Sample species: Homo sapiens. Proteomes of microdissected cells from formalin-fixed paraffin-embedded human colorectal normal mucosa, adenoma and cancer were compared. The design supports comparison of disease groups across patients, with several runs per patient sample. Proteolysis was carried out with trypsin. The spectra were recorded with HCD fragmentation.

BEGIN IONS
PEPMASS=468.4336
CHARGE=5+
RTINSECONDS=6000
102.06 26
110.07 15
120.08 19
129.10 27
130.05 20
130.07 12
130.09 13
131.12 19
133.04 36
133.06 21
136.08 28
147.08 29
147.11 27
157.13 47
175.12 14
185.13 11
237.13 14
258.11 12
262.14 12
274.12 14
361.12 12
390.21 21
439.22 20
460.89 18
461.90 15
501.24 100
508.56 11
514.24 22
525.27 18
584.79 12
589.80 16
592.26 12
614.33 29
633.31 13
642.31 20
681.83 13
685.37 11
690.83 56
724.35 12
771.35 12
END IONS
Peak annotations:
147.11: y(1) +K
439.22: y(3) +YE
584.79: y(9)²⁺
642.31: y(10)²⁺ +N(+0.98)
690.83: y(11)²⁺ +P
460.89: y(11)³⁺
514.24: y(12)³⁺ +C(+57.02)
501.24: b(4)
614.33: b(5) +I
685.37: b(6) +A
129.10: y(1)-H2O
130.09: y(1)-NH3
633.31: y(10)-H2O²⁺
681.83: y(11)-H2O²⁺
157.13: internal-IA-CO
185.13: internal-IA
274.12: internal-IC(+57.02)
102.06: immonium E
110.07: immonium H
133.04: immonium C(cam)
136.08: immonium Y
Proposed peptide: DRTQIAIC(+57.02)PN(+0.98)NHEVHIYEK (confidence 80%); alternatively DRTQIAIC(+57.02)PNN(+0.98)HEVHIYEK (confidence 15%)
These differ only in where the modification sits.
Protein match: Actin-related protein 2/3 complex subunit 1B (ARPC1B, O15143); Location: 19-37; Neutral mass: 2337.132 Da